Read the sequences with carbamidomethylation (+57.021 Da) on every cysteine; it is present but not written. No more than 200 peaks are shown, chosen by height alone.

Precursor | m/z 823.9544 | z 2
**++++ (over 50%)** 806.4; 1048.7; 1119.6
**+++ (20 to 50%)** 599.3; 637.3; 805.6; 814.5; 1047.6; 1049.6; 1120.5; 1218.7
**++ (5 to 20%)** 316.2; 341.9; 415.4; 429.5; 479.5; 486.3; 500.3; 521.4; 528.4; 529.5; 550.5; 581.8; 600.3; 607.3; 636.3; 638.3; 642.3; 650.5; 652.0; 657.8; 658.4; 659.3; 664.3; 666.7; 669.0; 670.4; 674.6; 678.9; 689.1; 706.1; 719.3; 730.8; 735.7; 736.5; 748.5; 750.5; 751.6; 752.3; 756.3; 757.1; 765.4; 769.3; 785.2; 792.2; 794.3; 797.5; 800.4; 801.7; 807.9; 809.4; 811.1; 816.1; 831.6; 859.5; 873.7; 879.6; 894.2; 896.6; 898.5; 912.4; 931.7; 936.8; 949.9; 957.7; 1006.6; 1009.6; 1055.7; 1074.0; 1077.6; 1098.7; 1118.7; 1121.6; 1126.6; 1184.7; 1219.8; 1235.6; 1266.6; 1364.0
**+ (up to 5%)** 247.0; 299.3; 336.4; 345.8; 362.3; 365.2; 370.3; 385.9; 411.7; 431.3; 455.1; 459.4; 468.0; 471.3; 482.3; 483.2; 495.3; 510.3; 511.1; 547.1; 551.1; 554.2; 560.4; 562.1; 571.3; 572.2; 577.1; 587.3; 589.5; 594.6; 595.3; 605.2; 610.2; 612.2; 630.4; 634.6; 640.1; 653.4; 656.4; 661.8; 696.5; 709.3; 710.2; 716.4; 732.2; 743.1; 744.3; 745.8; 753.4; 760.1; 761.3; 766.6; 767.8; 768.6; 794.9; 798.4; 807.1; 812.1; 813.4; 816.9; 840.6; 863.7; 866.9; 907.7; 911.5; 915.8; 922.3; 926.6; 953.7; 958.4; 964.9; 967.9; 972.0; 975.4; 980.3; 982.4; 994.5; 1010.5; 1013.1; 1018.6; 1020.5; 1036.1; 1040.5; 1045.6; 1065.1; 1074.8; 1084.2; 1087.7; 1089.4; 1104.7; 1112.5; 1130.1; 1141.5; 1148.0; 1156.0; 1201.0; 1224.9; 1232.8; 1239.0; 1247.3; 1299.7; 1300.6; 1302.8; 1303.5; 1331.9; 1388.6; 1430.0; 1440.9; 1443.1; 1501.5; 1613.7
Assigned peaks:
* 1048.7 = y10
* 1119.6 = y11
* 1049.6 = y10+i
* 1120.5 = y11+i
* 599.3 = b6
* 1218.7 = y12
* 528.4 = b5
* 765.4 = b8-H2O
* 896.6 = b9
* 316.2 = b3
* 1219.8 = y12+i
* 666.7 = y13²⁺
* 638.3 = y6
* 600.3 = b6+i
* 1009.6 = b10
* 500.3 = a5
* 529.5 = b5+i
* 1010.5 = b10+i
* 510.3 = b5-H2O
* 696.5 = b7
* 365.2 = y3
* 766.6 = b8-H2O+i
* 1331.9 = y13
Best match: SDIIVAPSILSAN(+0.98)FAK (tentative, 50%)
Neutral mass: 1645.894 Da

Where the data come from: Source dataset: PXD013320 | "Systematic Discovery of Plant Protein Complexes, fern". The material is from Ceratopteris richardii. Sample conditions: run type: fraction series; material: frond extract; extract: native extract, size exclusion chromatography. Digested with trypsin. Analysis was carried out on Orbitrap Fusion. Expect fragment mass errors of up to 0.5 m/z.